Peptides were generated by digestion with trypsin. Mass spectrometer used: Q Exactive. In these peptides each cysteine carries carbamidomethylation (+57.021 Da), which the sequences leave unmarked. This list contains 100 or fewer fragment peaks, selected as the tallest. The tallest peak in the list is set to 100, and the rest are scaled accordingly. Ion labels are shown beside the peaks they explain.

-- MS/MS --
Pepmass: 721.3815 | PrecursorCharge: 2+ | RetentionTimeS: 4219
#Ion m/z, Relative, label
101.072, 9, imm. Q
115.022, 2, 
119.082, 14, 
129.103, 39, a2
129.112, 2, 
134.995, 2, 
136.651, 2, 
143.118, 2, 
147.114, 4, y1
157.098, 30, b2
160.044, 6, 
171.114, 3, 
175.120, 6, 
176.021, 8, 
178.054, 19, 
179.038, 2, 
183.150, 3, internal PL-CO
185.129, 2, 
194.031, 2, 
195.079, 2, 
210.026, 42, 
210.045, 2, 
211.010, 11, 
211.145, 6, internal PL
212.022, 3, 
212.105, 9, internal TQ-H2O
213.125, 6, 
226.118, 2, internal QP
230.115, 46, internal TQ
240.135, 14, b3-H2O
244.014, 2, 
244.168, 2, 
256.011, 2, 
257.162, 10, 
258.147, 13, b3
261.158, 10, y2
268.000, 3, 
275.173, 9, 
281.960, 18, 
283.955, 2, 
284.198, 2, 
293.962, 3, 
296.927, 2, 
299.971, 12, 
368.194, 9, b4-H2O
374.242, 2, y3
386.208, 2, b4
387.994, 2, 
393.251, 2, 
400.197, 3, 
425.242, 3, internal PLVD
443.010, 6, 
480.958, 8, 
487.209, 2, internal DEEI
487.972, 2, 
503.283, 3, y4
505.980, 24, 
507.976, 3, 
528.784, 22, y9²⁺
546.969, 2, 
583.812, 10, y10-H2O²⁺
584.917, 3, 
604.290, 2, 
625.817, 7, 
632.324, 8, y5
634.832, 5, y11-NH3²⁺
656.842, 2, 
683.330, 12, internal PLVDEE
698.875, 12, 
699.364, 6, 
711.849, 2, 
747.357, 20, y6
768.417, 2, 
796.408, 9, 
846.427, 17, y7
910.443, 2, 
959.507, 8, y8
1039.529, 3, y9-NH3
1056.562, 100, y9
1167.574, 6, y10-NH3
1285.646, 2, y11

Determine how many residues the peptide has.
Residue count: 13.

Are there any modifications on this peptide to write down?
Nope.

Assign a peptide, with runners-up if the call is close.
GVTQPLVDEEINK
Match confidence: near certain
Next best: none found

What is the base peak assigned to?
Assignment for m/z 1056.562: y9, i.e. the last 9 residues (PLVDEEINK), charge 1+.